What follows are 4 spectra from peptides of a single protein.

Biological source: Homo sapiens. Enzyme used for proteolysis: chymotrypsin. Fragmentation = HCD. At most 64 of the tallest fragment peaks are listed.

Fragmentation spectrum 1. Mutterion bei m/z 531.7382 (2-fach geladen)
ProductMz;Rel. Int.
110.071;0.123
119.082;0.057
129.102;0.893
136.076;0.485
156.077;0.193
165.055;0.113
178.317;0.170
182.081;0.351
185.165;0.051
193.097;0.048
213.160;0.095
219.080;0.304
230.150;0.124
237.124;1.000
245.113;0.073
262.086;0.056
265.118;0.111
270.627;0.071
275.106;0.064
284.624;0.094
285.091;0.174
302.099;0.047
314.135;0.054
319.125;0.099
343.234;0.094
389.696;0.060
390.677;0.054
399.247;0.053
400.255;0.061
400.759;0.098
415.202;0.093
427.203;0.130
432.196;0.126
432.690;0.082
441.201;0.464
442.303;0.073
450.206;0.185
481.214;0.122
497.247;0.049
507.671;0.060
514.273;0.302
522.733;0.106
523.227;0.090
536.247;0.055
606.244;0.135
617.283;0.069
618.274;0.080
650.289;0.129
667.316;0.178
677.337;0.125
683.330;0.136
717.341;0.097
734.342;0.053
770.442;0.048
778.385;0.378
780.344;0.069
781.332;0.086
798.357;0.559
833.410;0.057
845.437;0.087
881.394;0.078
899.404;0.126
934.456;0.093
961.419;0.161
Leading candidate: TYDRNKCY
P(correct): 99%
Lower-ranked matches: none found
Marked peaks: [(182.081, "y1"), (285.091, "y2"), (683.330, "y5"), (798.357, "y6"), (961.419, "y7"), (481.214, "y7^2+"), (265.118, "b2"), (536.247, "b4"), (650.289, "b5"), (778.385, "b6"), (389.696, "b6^2+"), (881.394, "b7"), (441.201, "b7^2+"), (780.344, "y6-H2O"), (781.332, "y6-NH3"), (390.677, "y6-H2O^2+"), (432.196, "b7-H2O^2+"), (432.690, "b7-NH3^2+"), (237.124, "a2"), (522.733, "precursor-H2O^2+"), (523.227, "precursor-NH3^2+"), (399.247, "int. RNK"), (514.273, "int. DRNK"), (136.076, "immonium Y")]

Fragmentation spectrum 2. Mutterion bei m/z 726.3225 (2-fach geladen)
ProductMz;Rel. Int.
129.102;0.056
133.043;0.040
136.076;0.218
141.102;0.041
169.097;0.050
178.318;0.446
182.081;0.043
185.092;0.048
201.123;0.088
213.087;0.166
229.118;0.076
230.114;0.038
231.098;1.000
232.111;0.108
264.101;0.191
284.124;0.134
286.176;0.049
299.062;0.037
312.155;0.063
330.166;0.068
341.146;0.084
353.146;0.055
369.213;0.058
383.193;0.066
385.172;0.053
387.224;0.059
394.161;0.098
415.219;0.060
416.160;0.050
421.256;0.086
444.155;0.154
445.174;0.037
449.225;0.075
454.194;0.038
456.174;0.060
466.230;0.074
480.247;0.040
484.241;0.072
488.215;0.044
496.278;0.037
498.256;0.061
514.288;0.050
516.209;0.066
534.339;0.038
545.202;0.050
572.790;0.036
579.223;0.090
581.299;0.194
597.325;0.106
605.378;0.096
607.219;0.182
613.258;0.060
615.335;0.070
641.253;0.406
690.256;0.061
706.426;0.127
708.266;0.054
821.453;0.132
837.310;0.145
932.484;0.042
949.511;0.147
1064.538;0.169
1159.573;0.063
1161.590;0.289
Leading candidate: VETALTPDAC[Carbamidomethyl]YPD
P(correct): 99%
Lower-ranked matches: none found
Marked peaks: [(231.098, "y2"), (394.161, "y3"), (837.310, "y7"), (229.118, "b2"), (330.166, "b3"), (514.288, "b5"), (615.335, "b6"), (213.087, "y2-H2O"), (607.219, "y5-H2O"), (312.155, "b3-H2O"), (383.193, "b4-H2O"), (496.278, "b5-H2O"), (597.325, "b6-H2O"), (201.123, "a2"), (284.124, "int. PDA"), (286.176, "int. TAL"), (385.172, "int. TPDA"), (387.224, "int. TALT"), (415.219, "int. ETAL"), (444.155, "int. PDAC[Carbamidomethyl]"), (133.043, "immonium C(cam)"), (136.076, "immonium Y")]

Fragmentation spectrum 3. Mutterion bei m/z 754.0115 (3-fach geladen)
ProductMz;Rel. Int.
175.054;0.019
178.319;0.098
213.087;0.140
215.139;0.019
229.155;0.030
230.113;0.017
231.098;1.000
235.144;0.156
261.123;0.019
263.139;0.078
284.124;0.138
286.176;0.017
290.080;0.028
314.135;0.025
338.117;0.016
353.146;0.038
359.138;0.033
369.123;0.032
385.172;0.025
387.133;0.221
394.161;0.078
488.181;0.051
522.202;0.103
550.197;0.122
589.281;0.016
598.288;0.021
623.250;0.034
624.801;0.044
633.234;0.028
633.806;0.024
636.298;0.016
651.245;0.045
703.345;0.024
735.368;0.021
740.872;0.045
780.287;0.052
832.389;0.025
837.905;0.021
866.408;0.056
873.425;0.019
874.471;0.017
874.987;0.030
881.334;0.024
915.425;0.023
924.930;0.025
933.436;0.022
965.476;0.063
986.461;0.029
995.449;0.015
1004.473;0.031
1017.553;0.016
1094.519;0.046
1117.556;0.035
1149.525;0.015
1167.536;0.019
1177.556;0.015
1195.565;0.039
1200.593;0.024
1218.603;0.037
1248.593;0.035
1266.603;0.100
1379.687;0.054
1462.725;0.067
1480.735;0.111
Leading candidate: VYGGETKMVETALTPDACYPD
P(correct): 99%
Lower-ranked matches: none found
Marked peaks: [(231.098, "y2"), (394.161, "y3"), (780.287, "y7"), (881.334, "y8"), (263.139, "b2"), (735.368, "b7"), (866.408, "b8"), (965.476, "b9"), (1094.519, "b10"), (1195.565, "b11"), (598.288, "b11^2+"), (1266.603, "b12"), (633.806, "b12^2+"), (1379.687, "b13"), (1480.735, "b14"), (740.872, "b14^2+"), (213.087, "y2-H2O"), (550.197, "y5-H2O"), (1177.556, "b11-H2O"), (589.281, "b11-H2O^2+"), (1248.593, "b12-H2O"), (624.801, "b12-H2O^2+"), (1462.725, "b14-H2O"), (837.905, "b16-H2O^2+"), (873.425, "b17-H2O^2+"), (924.930, "b18-H2O^2+"), (235.144, "a2"), (175.054, "int. AC"), (215.139, "int. LT"), (261.123, "int. YP"), (284.124, "int. PDA"), (286.176, "int. TAL"), (290.080, "int. DAC"), (314.135, "int. TPD"), (338.117, "int. ACY"), (385.172, "int. TPDA"), (387.133, "int. PDAC")]

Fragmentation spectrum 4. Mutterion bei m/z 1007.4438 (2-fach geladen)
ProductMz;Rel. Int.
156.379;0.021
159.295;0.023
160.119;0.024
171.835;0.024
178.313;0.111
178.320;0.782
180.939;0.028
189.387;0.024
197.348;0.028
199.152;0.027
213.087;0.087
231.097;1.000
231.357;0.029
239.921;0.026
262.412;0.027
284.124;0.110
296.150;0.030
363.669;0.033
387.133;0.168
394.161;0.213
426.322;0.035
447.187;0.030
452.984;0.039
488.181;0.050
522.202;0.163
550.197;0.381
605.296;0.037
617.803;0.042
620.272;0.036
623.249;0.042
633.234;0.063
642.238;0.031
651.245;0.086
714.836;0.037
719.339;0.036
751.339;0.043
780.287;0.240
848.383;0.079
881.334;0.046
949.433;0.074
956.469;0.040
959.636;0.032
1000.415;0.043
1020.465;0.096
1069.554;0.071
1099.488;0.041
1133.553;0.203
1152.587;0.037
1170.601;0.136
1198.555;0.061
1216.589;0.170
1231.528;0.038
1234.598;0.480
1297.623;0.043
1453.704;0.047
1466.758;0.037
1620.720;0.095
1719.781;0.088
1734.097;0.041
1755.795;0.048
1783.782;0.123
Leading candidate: GGETKM[Oxidation]VETALTPDACYPD
P(correct): 99%
Lower-ranked matches: none found
Marked peaks: [(231.097, "y2"), (394.161, "y3"), (780.287, "y7"), (881.334, "y8"), (620.272, "b6"), (719.339, "b7"), (848.383, "b8"), (949.433, "b9"), (1020.465, "b10"), (1133.553, "b11"), (1234.598, "b12"), (617.803, "b12^2+"), (1620.720, "b16"), (1783.782, "b17"), (213.087, "y2-H2O"), (550.197, "y5-H2O"), (956.469, "b10-CH4SO"), (1069.554, "b11-CH4SO"), (1170.601, "b12-CH4SO"), (1216.589, "b12-H2O"), (714.836, "b14-H2O^2+"), (1719.781, "b17-CH4SO"), (1755.795, "a17"), (284.124, "int. PDA"), (387.133, "int. PDAC")]

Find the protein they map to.
Immunoglobulin J chain (JCHAIN, P01591).

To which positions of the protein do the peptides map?
TYDRNKCY (125-132), VYGGETKMVETALTPDACYPD (139-159), GGETKMVETALTPDACYPD (141-159), VETALTPDACYPD (147-159).

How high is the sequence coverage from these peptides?
Out of 159 residues, 29; that is 18%.